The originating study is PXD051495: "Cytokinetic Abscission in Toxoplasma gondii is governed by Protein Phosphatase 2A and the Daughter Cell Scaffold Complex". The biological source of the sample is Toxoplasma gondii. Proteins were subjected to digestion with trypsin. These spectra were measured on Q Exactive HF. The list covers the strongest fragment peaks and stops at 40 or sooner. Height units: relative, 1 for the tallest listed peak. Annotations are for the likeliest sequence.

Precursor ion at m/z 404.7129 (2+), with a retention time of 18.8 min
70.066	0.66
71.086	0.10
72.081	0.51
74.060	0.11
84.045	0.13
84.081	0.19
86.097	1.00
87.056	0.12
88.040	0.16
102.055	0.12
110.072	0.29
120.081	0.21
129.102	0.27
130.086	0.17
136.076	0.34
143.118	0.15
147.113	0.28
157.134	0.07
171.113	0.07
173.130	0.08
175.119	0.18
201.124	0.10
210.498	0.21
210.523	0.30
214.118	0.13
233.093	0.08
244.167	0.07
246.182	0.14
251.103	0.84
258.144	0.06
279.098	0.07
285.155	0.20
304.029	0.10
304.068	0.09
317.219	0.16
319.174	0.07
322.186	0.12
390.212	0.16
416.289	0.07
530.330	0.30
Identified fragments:
* 147.11 = y1+
* 246.18 = y2+
* 317.22 = y3+
* 416.29 = y4+
* 530.33 = y5+
* 279.10 = b2+
* 129.10 = y1-H2O+
* 130.09 = y1-NH3+
* 88.04 = a1+
* 251.10 = a2+
* 285.16 = int(NVA)
* 72.08 = immonium V
* 84.08 = immonium K-NH3
* 87.06 = immonium N
* 136.08 = immonium Y
Suggested sequence: DYNVAVK
Reliability: 99%
Modifications: none; Calculated monoisotopic mass: 807.4127 Da; Precursor mass error: -1.8 ppm; Bonds covered: 5 of 6; Species: Toxoplasma gondii; Observed mass: 807.411 Da; Order not fixed by the main ion series: D1-Y2